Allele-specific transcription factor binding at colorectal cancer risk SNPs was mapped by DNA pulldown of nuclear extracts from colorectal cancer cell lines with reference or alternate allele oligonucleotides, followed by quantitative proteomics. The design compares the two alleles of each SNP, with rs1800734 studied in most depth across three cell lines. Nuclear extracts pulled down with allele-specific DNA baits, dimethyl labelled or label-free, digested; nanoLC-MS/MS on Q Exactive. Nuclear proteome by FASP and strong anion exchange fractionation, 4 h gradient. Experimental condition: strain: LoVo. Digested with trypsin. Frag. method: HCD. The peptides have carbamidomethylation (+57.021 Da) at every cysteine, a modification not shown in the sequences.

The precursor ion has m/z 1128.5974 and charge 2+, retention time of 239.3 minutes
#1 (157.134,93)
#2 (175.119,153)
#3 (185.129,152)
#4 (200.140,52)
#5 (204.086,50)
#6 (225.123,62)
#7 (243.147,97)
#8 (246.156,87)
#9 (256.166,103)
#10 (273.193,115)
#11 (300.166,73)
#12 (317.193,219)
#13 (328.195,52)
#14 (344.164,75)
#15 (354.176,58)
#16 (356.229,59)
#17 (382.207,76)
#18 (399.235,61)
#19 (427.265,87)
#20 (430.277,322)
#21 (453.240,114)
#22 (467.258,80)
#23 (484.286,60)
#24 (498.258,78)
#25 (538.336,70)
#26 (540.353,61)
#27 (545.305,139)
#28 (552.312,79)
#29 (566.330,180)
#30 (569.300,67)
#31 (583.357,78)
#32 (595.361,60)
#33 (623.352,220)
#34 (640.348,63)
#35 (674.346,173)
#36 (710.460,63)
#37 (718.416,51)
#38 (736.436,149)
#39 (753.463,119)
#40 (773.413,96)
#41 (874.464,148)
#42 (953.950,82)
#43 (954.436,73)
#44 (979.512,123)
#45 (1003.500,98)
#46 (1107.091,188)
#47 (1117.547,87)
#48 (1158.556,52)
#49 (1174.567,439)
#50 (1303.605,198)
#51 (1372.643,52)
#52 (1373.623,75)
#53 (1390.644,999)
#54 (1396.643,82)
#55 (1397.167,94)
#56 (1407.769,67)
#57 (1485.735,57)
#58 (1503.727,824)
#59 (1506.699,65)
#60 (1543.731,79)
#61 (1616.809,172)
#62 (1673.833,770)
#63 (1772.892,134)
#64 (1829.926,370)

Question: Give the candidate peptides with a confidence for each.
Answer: (+43.01)-AIAKGVGIISEGNETVEDIAAR
Match probability: 95%

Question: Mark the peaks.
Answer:
157.134,IA-CO internal
175.119,y1
185.129,IA internal
200.140,a2
246.156,y2
256.166,IAA internal
300.166,y3-NH3
317.193,y3
356.229,AKGV internal
427.265,b4
430.277,y4
467.258,b5-NH3
484.286,b5
545.305,y5
566.330,b6-NH3
583.357,b6
623.352,b7-NH3
674.346,y6
736.436,b8-NH3
753.463,b8
773.413,y7
874.464,y8
979.512,y19(2+)
1003.500,y9
1117.547,y10
1174.567,y11
1303.605,y12
1372.643,y13-H2O
1373.623,y13-NH3
1390.644,y13
1503.727,y14
1616.809,y15
1673.833,y16
1772.892,y17
1829.926,y18

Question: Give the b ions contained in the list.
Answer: b4, b5, b6 and b8.

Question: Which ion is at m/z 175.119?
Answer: m/z 175.119 is assigned as y1, that is, the last residue (R), charge 1+.